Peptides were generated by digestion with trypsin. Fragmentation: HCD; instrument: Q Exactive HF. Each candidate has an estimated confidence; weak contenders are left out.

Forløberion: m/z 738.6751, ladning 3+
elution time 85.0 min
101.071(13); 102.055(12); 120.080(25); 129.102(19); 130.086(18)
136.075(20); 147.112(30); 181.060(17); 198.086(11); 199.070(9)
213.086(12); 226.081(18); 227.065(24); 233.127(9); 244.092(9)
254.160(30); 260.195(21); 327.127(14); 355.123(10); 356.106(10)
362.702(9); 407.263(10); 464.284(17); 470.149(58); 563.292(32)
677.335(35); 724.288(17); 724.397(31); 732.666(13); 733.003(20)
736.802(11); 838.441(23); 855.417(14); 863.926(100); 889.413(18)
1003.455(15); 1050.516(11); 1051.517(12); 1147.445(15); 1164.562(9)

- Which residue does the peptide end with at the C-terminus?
  Lysine, written K.

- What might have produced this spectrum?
  QDEDPRPPDNPDNPYGFLK
Estimated confidence: 0.99

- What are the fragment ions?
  {"101.07": "a1", "102.06": "immonium E", "120.08": "immonium F", "129.10": "y1-H2O", "130.09": "y1-NH3", "136.08": "immonium Y", "147.11": "y1", "213.09": "DP internal", "226.08": "b2-H2O", "227.07": "b2-NH3", "244.09": "b2", "254.16": "PR internal", "260.20": "y2", "327.13": "PDN internal", "355.12": "b3-H2O", "356.11": "b3-NH3", "362.70": "y6(2+)", "407.26": "y3", "464.28": "y4", "470.15": "b4-H2O", "563.29": "PRPPD internal", "677.34": "PRPPDN internal", "724.29": "b6-NH3", "724.40": "y6", "732.67": "parent-H2O(3+)", "733.00": "parent-H2O(3+) iso1", "736.80": "b13-H2O(2+)", "838.44": "y7", "855.42": "y15-NH3(2+)", "863.93": "y15(2+)", "1050.52": "y9", "1051.52": "y9 iso1", "1164.56": "y10"}

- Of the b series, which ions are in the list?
  b2.

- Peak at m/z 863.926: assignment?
  The identity of the m/z 863.926 peak is y15(2+): the last 15 residues (PRPPDNPDNPYGFLK), charge 2+.

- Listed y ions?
  y1, y2, y3, y4, y6, y7, y9, y10 and y15.